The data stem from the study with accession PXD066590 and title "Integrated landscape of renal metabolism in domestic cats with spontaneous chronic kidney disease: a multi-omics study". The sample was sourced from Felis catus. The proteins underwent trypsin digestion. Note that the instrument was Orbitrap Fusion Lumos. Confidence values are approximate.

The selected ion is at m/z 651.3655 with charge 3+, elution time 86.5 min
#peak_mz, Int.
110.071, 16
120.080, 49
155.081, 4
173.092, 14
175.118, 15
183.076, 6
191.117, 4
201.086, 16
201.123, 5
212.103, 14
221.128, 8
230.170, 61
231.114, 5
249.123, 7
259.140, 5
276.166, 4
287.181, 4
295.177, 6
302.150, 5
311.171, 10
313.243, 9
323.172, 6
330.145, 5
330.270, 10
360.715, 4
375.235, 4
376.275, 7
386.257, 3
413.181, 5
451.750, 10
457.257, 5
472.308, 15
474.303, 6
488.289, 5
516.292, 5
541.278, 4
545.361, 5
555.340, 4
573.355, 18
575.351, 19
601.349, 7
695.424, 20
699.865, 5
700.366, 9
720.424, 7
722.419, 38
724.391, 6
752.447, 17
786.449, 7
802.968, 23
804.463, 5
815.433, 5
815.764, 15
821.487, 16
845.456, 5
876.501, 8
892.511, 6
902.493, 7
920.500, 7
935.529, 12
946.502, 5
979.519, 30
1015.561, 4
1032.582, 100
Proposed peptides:
1) EAFTNK[+229.1629]PNVFTVVTR (prob. 99%)
Formula: C86[13C]4H143N22[15N]O25
Calculated mass: 1951.0730 Da
Precursor mass error: +0.9 ppm
Explained intensity: 74%
Backbone bonds with an ion: 13 of 14
Stretches of unproven order: E1-A2
Ion assignments:
ion	m/z
y1 +R	175.118
y2 +T	276.166
y3 +V	375.235
y4 +V	474.303
y5 +T	575.351
y6 +F	722.419
y7 +V	821.487
y8 +N	935.529
y9 +P	1032.582
y10^2+ +K[+229.1629]	695.424
y11^2+ +N	752.447
y12^2+ +T	802.968
y13^2+ +F	876.501
b2 +EA	201.086
b6	920.500
y2-NH3	259.140
y7-NH3	804.463
y9-NH3	1015.561
b2-H2O	183.076
b3-H2O	330.145
b6-H2O	902.493
b6-H2O^2+	451.750
a2	173.092
a6	892.511
internal-TV	201.123
internal-PN	212.103
internal-FT-CO	221.128
internal-FT-H2O	231.114
internal-FT	249.123
internal-PNV	311.171
internal-NK[+229.1629]	472.308
internal-TNK[+229.1629]-H2O	555.340
internal-TNK[+229.1629]	573.355
internal-FTNK[+229.1629]	720.424
imm F	120.080
intact tag	230.170